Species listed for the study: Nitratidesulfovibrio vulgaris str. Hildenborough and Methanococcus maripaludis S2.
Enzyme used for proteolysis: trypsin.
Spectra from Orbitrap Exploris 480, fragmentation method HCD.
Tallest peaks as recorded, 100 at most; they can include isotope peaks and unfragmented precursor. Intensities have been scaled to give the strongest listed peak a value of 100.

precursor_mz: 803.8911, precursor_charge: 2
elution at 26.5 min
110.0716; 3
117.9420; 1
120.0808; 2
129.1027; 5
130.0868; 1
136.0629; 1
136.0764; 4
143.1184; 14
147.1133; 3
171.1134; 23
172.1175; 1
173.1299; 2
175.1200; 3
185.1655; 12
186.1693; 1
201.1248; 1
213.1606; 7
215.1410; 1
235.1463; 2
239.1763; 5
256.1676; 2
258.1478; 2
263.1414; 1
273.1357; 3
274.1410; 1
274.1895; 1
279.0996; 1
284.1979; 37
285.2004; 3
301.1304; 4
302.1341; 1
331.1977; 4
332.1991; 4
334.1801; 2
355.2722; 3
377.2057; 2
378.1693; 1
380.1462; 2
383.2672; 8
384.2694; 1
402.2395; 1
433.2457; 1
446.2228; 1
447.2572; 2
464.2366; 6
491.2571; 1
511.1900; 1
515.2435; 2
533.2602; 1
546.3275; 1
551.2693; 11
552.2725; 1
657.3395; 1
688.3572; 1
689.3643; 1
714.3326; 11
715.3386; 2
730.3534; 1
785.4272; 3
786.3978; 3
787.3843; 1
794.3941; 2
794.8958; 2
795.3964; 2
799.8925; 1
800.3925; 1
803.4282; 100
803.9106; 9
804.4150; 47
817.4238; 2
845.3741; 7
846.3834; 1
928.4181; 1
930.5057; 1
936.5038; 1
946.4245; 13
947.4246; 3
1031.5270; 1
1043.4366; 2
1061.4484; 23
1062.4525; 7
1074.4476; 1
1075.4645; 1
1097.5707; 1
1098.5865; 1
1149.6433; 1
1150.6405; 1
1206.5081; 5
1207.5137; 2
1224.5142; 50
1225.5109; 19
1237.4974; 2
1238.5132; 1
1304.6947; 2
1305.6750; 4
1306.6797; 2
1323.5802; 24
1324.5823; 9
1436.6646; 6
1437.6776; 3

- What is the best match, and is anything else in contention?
  - AVIVYDTMYSSTEK [almost certain]

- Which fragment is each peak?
  147.11 -> y1 | 377.21 -> y3 | 464.24 -> y4 | 551.27 -> y5 | 714.33 -> y6 | 845.37 -> y7 | 946.42 -> y8 | 1061.45 -> y9 | 1224.51 -> y10 | 1323.58 -> y11 | 1436.66 -> y12 | 171.11 -> b2 | 284.20 -> b3 | 383.27 -> b4 | 546.33 -> b5 | 129.10 -> y1-H2O | 130.09 -> y1-NH3 | 258.15 -> y2-H2O | 446.22 -> y4-H2O | 533.26 -> y5-H2O | 928.42 -> y8-H2O | 1043.44 -> y9-H2O | 1206.51 -> y10-H2O | 143.12 -> a2 | 355.27 -> a4 | 185.17 -> internal VI-CO | 213.16 -> internal VI | 235.15 -> internal VY-CO | 263.14 -> internal VY | 279.10 -> internal YD | 378.17 -> internal VYD | 380.15 -> internal YDT | 511.19 -> internal YDTM | 136.08 -> Y immonium | 172.12 -> b2 iso1 | 186.17 -> internal VI-CO iso1 | 285.20 -> b3 iso1 | 384.27 -> b4 iso1 | 552.27 -> y5 iso1 | 715.34 -> y6 iso1 | 846.38 -> y7 iso1 | 947.42 -> y8 iso1 | 1062.45 -> y9 iso1 | 1207.51 -> y10-H2O iso1 | 1225.51 -> y10 iso1 | 1324.58 -> y11 iso1 | 1437.68 -> y12 iso1

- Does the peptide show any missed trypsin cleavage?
  Missed sites: 0.

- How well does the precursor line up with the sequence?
  We calculate m/z 803.8871, so the error is +5.0 ppm.

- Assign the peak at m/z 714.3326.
  Ion: y6. m/z: 714.3326. Corresponds to the last 6 residues (YSSTEK), charge 1+.

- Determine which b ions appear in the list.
  b2, b3, b4 and b5.